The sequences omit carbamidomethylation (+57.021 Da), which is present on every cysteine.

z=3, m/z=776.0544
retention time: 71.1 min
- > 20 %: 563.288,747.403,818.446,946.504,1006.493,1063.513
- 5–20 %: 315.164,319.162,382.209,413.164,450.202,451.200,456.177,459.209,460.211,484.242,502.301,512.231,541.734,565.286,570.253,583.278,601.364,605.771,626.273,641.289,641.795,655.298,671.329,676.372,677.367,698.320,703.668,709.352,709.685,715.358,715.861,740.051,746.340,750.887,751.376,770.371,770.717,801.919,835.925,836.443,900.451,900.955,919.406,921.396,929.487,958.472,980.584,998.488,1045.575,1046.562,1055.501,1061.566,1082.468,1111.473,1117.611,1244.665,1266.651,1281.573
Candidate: unidentified
Measured neutral mass: 2325.141 Da

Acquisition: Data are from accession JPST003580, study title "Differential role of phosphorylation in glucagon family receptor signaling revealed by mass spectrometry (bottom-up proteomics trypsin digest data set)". In terms of species, the sample is from Homo sapiens. Sample conditions: strain: FreeStyle 293-F; material: cells; treatment: biotinylated GCGR agonist; dose: 1 µM; time: 10 min. Protease: trypsin.